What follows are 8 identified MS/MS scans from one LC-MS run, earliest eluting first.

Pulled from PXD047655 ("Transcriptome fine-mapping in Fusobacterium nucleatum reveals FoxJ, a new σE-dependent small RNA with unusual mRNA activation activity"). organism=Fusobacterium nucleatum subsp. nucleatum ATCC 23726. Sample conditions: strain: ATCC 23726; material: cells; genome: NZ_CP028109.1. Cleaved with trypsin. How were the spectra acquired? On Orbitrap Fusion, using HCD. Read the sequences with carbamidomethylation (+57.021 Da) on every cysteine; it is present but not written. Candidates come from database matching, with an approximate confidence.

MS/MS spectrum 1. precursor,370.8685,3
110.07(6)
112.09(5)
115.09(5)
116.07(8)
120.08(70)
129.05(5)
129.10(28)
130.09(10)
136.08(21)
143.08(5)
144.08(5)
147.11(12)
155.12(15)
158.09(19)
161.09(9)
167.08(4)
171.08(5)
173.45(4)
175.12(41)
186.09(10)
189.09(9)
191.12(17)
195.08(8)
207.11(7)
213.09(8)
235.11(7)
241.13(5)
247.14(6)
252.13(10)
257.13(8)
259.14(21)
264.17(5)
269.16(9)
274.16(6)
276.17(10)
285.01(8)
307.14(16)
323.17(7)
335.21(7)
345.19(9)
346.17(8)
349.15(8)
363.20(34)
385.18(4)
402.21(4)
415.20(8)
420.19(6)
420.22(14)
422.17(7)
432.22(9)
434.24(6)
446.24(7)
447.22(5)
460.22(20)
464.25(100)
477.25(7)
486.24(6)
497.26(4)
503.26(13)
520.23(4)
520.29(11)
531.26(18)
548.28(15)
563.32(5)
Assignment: KYANAVTSTR [99%]
Explained intensity: 56% | Cleavages seen: 6 of 9 | Organism: Fusobacterium nucleatum | Measured neutral mass: 1109.584 Da
Identified fragments: 464.25 is y4+, 175.12 is y1+, 363.20 is b3+, 136.08 is Y immonium, 259.14 is y2-NH3+, 460.22 is b4-NH3+, 158.09 is y1-NH3+, 531.26 is b5-NH3+, 548.28 is b5+, 520.29 is a5+, 276.17 is y2+, 186.09 is internal-AN, 345.19 is b3-H2O+, 189.09 is internal-TS, 161.09 is internal-TS-CO, 349.15 is internal-YAN, 346.17 is b3-NH3+, 257.13 is internal-ANA, 335.21 is a3+, 446.24 is y4-H2O+, 235.11 is internal-YA, 207.11 is internal-YA-CO, 477.25 is b4+, 274.16 is b2-H2O+, 420.19 is internal-YANA, 563.32 is y5+, 171.08 is internal-TS-H2O, 447.22 is y4-NH3+, 112.09 is R-NH3 immonium, 264.17 is a2+

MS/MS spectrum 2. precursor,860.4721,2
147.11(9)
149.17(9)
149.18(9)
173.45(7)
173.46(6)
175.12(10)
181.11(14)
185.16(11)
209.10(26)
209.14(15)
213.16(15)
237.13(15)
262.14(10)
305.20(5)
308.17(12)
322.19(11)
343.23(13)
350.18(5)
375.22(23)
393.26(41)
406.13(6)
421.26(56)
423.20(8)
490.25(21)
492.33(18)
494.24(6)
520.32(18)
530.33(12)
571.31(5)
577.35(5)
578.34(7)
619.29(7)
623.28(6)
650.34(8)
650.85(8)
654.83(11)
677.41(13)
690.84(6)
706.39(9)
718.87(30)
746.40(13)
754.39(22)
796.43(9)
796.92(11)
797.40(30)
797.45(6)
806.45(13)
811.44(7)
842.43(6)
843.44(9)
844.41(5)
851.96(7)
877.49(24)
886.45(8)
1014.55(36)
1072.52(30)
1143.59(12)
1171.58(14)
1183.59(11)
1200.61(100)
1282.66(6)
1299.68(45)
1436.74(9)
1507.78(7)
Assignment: VLAHVGEHAEVAGFRK [99%]
Explained intensity: 67% | Cleavages seen: 11 of 15 | Organism: Fusobacterium nucleatum | Measured neutral mass: 1718.930 Da
Identified fragments: 1200.61 is y11+, 421.26 is b4+, 1299.68 is y12+, 393.26 is a4+, 1014.55 is y9+, 718.87 is y13++, 209.10 is internal-AH, 877.49 is y8+, 754.39 is y14++, 492.33 is a5+, 520.32 is b5+, 213.16 is b2+, 237.13 is internal-HV, 209.14 is internal-HV-CO, 181.11 is internal-AH-CO, 677.41 is y6+, 806.45 is y7+, 1143.59 is y10+, 308.17 is internal-AHV, 185.16 is a2+, 322.19 is internal-LAH, 1183.59 is y11-NH3+, 147.11 is y1+, 706.39 is b7+, 1436.74 is y13+, 843.44 is b8+, 650.85 is y12++ iso1, 423.20 is internal-HVGE, 650.34 is y12++, 851.96 is prec-NH3++, 578.34 is y5+, 1507.78 is y14+, 1282.66 is y12-NH3+, 577.35 is b6+

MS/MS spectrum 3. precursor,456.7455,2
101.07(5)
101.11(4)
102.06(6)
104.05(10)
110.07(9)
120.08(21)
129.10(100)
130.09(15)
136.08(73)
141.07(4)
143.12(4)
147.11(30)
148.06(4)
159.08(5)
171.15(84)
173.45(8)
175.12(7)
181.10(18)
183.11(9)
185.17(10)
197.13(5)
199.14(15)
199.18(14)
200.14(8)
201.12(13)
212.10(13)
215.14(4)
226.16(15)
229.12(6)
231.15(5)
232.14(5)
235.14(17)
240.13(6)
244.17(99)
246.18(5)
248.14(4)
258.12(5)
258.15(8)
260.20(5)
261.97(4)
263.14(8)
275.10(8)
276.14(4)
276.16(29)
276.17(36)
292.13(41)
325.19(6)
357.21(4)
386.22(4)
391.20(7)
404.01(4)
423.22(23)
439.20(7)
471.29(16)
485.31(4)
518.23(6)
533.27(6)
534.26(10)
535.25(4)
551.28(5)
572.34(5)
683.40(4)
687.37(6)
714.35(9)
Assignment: VVYQFKE [98%]
Explained intensity: 34% | Cleavages seen: 5 of 6 | Organism: Fusobacterium nucleatum | Measured neutral mass: 911.476 Da
Identified fragments: 171.15 is a2+, 136.08 is Y immonium, 276.16 is y2+, 423.22 is y3+, 120.08 is F immonium, 199.14 is b2+, 534.26 is y4-NH3+, 714.35 is y5+, 258.15 is y2-H2O+, 391.20 is internal-VYQ, 439.20 is internal-YQF, 102.06 is E immonium, 533.27 is y4-H2O+, 551.28 is y4+, 101.07 is Q immonium, 101.11 is K immonium, 148.06 is y1+

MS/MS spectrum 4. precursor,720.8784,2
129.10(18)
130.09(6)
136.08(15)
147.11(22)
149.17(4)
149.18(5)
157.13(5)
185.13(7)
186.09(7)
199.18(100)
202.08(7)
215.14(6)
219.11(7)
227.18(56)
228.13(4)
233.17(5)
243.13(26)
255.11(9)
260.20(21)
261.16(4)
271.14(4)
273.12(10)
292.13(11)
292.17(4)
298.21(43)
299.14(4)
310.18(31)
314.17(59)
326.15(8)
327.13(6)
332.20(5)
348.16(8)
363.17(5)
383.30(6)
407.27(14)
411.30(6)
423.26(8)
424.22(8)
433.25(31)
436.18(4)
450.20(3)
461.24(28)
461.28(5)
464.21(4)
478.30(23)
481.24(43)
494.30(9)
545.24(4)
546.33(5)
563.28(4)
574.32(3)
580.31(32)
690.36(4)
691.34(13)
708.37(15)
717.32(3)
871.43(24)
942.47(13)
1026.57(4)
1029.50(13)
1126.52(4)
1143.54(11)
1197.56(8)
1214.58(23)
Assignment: IIANSAYQVGNYK [99%]
Explained intensity: 65% | Cleavages seen: 11 of 12 | Organism: Fusobacterium nucleatum | Measured neutral mass: 1439.742 Da
Identified fragments: 199.18 is a2+, 227.18 is b2+, 481.24 is y4+, 298.21 is b3+, 580.31 is y5+, 310.18 is y2+, 871.43 is y7+, 1214.58 is y11+, 147.11 is y1+, 129.10 is y1-H2O+, 708.37 is y6+, 136.08 is Y immonium, 1029.50 is y9+, 942.47 is y8+, 691.34 is y6-NH3+, 292.13 is internal-YQ, 1143.54 is y10+, 273.12 is internal-ANS, 255.11 is internal-ANS-H2O, 424.22 is y3+, 1197.56 is y11-NH3+, 186.09 is internal-AN, 185.13 is internal-IA, 202.08 is internal-NS, 130.09 is y1-NH3+, 157.13 is internal-IA-CO, 363.17 is internal-AYQ, 464.21 is y4-NH3+, 271.14 is internal-VGN, 292.17 is y2-H2O+, 563.28 is y5-NH3+, 228.13 is internal-QV, 1126.52 is y10-NH3+, 436.18 is internal-NSAY, 450.20 is internal-SAYQ

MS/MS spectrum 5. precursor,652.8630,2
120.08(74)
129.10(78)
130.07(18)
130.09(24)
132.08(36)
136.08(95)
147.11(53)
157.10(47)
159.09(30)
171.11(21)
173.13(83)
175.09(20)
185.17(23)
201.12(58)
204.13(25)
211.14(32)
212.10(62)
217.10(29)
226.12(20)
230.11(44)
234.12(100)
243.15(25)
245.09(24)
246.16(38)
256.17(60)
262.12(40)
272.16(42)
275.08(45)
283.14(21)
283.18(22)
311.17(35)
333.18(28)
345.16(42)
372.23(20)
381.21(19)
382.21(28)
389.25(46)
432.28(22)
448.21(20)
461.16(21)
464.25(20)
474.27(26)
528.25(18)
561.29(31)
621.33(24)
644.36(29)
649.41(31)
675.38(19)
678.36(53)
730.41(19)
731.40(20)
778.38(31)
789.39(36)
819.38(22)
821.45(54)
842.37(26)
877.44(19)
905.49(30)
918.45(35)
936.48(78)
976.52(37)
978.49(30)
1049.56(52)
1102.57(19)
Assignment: VGVLDGDFINKK [99%]
Explained intensity: 27% | Cleavages seen: 7 of 11 | Organism: Fusobacterium nucleatum | Measured neutral mass: 1303.711 Da
Identified fragments: 936.48 is y8+, 129.10 is a2+, 120.08 is F immonium, 256.17 is b3+, 821.45 is y7+, 147.11 is y1+, 1049.56 is y9+, 157.10 is b2+, 389.25 is y3+, 649.41 is y5+, 130.09 is y1-NH3+, 372.23 is y3-NH3+
Likely interfering peptide: GATVAVQGFGNVGK/2 at m/z 652.85, with 204.13 is y2+, 230.11 is b3+, 474.27 is y5+, 621.33 is y6+, 678.36 is y7+, 905.49 is y9+, 976.52 is y10+

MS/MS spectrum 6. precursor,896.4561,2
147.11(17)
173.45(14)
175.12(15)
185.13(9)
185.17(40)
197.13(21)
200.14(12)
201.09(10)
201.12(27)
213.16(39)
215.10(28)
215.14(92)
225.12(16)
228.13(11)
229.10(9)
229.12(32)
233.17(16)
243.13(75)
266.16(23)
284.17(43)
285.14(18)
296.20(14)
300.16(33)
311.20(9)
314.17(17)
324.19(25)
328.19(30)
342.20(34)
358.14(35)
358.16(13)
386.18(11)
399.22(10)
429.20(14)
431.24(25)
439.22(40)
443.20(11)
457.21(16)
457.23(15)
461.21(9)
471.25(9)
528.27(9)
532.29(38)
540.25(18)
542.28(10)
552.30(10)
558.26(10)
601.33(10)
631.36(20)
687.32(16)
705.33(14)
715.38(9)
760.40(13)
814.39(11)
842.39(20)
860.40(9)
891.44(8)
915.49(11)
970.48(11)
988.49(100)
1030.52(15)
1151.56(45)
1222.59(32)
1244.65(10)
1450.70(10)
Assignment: ELVDLAYPMEVTFHK [99%]
Explained intensity: 77% | Cleavages seen: 13 of 14 | Organism: Fusobacterium nucleatum | Measured neutral mass: 1790.898 Da
Identified fragments: 988.49 is y8+, 215.14 is a2+, 243.13 is b2+, 1151.56 is y9+, 284.17 is y2+, 185.17 is internal-LV-CO, 439.22 is b4-H2O+, 213.16 is internal-LV, 532.29 is y4+, 358.14 is internal-PME, 342.20 is b3+, 300.16 is internal-DLA, 1222.59 is y10+, 229.12 is internal-DL, 328.19 is internal-LVD, 215.10 is internal-VD, 201.12 is internal-VT, 324.19 is b3-H2O+, 431.24 is y3+, 266.16 is y2-H2O+, 631.36 is y5+, 285.14 is internal-FH, 147.11 is y1+, 225.12 is b2-H2O+, 457.21 is internal-PMEV, 457.23 is b4+, 705.33 is internal-PMEVTF, 760.40 is y6+, 970.48 is y8-H2O+, 386.18 is internal-TFH, 814.39 is b14-H2O++, 552.30 is b5-H2O+, 399.22 is internal-VDLA, 558.26 is internal-PMEVT, 1450.70 is y12+, 461.21 is internal-MEVT, 185.13 is internal-LA, 229.10 is internal-PM, 891.44 is y7+

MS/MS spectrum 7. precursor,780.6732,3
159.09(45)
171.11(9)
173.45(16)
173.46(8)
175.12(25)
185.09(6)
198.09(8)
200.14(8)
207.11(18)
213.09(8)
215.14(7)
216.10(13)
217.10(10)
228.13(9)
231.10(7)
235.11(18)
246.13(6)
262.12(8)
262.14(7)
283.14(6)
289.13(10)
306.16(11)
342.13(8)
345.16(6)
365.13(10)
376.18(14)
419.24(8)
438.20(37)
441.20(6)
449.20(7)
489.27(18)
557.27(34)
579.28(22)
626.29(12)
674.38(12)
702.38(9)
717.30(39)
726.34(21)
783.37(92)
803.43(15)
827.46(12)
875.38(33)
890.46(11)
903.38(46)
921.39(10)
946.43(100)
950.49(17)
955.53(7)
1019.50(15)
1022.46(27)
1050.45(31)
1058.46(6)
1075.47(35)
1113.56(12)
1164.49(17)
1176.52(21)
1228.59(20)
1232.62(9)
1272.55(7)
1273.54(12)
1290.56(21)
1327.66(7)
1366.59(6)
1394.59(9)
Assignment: LGRDDCWFNTEYGFCLMR [99%]
Explained intensity: 65% | Cleavages seen: 14 of 17 | Organism: Fusobacterium nucleatum | Measured neutral mass: 2338.998 Da
Identified fragments: 946.43 is y7+, 783.37 is y6+, 903.38 is b7+, 159.09 is W immonium, 717.30 is b6+, 1075.47 is y8+, 557.27 is b5+, 875.38 is a7+, 1050.45 is b8+, 1022.46 is a8+, 175.12 is y1+, 579.28 is y4+, 726.34 is y5+, 1176.52 is y9+, 1290.56 is y10+, 1164.49 is b9+, 216.10 is internal-NT, 1273.54 is y10-NH3+, 306.16 is y2+, 365.13 is internal-GFC, 289.13 is y2-NH3+, 171.11 is b2+, 1394.59 is b11+, 213.09 is internal-TE-H2O, 262.12 is internal-FN, 198.09 is internal-NT-H2O, 419.24 is y3+, 231.10 is internal-TE, 1272.55 is y10-H2O+, 1366.59 is a11+
Likely interfering peptide: FSVDYFTNVLNDK/2 at m/z 781.38, with 235.11 is b2+, 262.14 is y2+, 376.18 is y3+, 449.20 is b4+, 489.27 is y4+, 702.38 is y6+, 803.43 is y7+, 950.49 is y8+, 1113.56 is y9+, 1228.59 is y10+, 1327.66 is y11+

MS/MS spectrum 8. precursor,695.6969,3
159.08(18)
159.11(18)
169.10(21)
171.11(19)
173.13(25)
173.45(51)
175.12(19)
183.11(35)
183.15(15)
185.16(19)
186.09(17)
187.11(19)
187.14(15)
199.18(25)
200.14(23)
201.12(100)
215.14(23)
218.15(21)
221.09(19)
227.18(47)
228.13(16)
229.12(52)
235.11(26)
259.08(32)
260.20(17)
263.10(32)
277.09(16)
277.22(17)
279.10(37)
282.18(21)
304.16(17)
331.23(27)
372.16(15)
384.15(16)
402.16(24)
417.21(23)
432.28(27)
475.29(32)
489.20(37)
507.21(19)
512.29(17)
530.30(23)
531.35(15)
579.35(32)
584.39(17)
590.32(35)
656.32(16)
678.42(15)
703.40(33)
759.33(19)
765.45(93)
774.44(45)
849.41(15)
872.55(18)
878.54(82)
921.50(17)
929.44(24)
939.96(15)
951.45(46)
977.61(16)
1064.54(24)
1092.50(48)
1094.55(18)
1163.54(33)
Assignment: EVYDVTGAGDTVISVFTLAK [99%]
Explained intensity: 32% | Cleavages seen: 10 of 19 | Organism: Fusobacterium nucleatum | Measured neutral mass: 2084.069 Da
Identified fragments: 201.12 is a2+, 765.45 is y7+, 878.54 is y8+, 229.12 is b2+, 489.20 is b4-H2O+, 579.35 is y5+, 331.23 is y3+, 432.28 is y4+, 200.14 is y2-H2O+, 218.15 is y2+, 507.21 is b4+, 186.09 is internal-GAG, 977.61 is y9+, 678.42 is y6+